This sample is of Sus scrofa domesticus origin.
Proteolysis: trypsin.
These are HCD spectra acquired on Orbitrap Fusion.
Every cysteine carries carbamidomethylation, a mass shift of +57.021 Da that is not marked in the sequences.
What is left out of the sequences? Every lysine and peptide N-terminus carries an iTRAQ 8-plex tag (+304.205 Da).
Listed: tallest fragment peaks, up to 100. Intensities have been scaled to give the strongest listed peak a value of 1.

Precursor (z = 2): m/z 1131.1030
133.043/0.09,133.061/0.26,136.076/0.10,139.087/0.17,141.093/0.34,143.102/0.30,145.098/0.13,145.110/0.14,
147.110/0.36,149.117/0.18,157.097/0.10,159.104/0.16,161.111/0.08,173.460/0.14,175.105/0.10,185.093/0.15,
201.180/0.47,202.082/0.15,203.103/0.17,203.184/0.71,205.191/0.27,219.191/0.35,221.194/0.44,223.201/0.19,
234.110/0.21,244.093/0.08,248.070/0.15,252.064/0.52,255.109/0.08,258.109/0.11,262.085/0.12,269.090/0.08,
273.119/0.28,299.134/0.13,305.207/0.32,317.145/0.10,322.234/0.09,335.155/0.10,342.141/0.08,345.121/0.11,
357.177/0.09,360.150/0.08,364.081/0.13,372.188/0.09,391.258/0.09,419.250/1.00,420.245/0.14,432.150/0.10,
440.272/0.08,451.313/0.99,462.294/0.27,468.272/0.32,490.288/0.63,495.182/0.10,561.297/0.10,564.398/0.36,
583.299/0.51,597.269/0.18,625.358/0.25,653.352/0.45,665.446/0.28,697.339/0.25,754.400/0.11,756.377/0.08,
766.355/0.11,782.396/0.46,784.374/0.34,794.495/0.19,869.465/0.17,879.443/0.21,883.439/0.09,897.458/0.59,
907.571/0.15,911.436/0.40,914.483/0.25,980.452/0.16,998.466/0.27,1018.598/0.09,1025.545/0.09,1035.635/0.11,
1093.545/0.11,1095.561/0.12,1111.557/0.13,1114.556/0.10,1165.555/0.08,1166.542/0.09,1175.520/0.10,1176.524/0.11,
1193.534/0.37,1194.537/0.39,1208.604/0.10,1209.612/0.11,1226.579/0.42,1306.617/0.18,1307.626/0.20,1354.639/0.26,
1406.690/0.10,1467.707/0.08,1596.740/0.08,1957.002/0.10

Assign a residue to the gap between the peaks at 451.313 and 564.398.
The gap is 113.085, which matches leucine or isoleucine (L/I), residue mass 113.084.

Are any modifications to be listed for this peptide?
No, none to report.

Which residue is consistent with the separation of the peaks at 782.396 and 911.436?
Peak-to-peak difference 129.040; matches glutamate (E), residue mass 129.043.

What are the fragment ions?
y1 +K 451.313
y2 +L 564.398
y3 +T 665.446
y4 +E 794.495
y5 +L 907.571
y6 +Q 1035.635
b1 +N 419.250
b2 +A 490.288
b3 +Y 653.352
b4 +E 782.396
b5 +E 911.436
b6 +S 998.466
b7 +L 1111.557
b8 +D 1226.579
b9 +Q 1354.639
b10 +L 1467.707
b11 +E 1596.740
y6-NH3 1018.598
b6-H2O 980.452
b7-H2O 1093.545
a1 391.258
a2 462.294
a3 625.358
a4 754.400
a5 883.439
LDQ internal 357.177
imm. Y 136.076

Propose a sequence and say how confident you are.
NAYEESLDQLETLK - 99%